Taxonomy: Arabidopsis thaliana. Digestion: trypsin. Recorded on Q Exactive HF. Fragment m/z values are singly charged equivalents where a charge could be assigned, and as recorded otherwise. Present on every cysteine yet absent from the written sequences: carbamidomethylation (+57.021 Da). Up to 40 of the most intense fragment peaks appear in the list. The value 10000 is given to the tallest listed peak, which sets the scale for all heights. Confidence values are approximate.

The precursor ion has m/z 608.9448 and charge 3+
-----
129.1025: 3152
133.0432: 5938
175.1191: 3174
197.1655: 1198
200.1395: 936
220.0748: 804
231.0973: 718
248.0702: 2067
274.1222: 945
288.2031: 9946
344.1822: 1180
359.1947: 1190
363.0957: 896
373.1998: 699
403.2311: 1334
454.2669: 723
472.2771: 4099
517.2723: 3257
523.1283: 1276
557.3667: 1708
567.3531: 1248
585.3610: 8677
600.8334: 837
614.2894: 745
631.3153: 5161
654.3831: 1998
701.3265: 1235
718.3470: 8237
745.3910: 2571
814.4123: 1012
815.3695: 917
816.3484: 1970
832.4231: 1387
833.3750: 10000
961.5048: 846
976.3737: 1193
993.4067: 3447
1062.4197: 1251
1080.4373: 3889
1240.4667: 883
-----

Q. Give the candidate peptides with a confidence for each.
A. KTELLCSCDSNNDIR - 0.99

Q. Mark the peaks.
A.
immonium C(cam)	133.0432
y1	175.1191
int CS-CO	220.0748
int TE	231.0973
int CS	248.0702
int LC	274.1222
y2	288.2031
int TEL	344.1822
b3	359.1947
int SCD	363.0957
b6^2+	373.1998
y3	403.2311
b4-H2O	454.2669
b4	472.2771
y4	517.2723
int CSCD	523.1283
a5	557.3667
b5-H2O	567.3531
b5	585.3610
y5-NH3	614.2894
y5	631.3153
y6-NH3	701.3265
y6	718.3470
b6	745.3910
b7-H2O	814.4123
y7-H2O	815.3695
y7-NH3	816.3484
b7	832.4231
y7	833.3750
y8-NH3	976.3737
y8	993.4067
y9-H2O	1062.4197
y9	1080.4373
y10	1240.4667

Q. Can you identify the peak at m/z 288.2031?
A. Ion y2 is the peak at m/z 288.2031: the last 2 residues (IR), charge 1+.

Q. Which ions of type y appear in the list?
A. y1, y2, y3, y4, y5, y6, y7, y8, y9 and y10.

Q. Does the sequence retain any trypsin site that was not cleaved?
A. Yes; the enzyme missed 1, after K1.